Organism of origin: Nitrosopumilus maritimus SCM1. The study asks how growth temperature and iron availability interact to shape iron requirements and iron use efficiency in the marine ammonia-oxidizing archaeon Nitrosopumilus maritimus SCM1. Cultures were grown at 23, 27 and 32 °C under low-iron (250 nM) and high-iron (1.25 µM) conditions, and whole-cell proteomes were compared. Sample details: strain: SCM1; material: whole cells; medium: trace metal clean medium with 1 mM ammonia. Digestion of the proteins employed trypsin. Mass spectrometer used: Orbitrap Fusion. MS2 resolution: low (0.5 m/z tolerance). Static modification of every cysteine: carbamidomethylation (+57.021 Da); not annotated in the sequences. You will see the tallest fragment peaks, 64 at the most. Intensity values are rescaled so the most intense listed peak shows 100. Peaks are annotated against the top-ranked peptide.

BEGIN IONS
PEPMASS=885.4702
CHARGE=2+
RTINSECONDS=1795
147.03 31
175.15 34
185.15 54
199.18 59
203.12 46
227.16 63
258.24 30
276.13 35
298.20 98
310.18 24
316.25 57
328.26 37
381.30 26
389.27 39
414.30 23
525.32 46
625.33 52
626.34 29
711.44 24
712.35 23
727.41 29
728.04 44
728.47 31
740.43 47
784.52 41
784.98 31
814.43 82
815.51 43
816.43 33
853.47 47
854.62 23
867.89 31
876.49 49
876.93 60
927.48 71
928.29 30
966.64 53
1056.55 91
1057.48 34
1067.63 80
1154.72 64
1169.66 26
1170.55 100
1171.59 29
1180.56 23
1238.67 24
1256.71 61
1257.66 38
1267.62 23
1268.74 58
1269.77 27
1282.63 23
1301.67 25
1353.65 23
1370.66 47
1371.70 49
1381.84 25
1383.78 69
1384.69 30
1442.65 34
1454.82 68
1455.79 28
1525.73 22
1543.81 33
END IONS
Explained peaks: 147.03 (y1 +K) | 276.13 (y2 +E) | 389.27 (y3 +I) | 625.33 (y5 +HV) | 740.43 (y6 +D) | 853.47 (y7 +I) | 966.64 (y8 +L) | 1067.63 (y9 +T) | 1154.72 (y10 +S) | 1268.74 (y11 +N) | 1383.78 (y12 +D) | 1454.82 (y13 +A) | 728.04 (y13(2+)) | 784.52 (y14(2+) +L) | 203.12 (b2 +TT) | 316.25 (b3 +L) | 1282.63 (b12) | 1381.84 (b13 +V) | 258.24 (y2-18) | 185.15 (b2-18) | 298.20 (b3-18) | 175.15 (a2) | 876.49 (prec-18(2+)) | 854.62 (y7 13C) | 1269.77 (y11 13C) | 1384.69 (y12 13C) | 1455.79 (y13 13C)
Possible identities:
  TTLADNSTLIDHVIEK, probability 0.99
Matched intensity: 46%
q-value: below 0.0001
Protein match: dolichyl-phosphooligosaccharide-protein glycotransferase (Nmar_0075, A9A114)
Order not shown by the fragments: none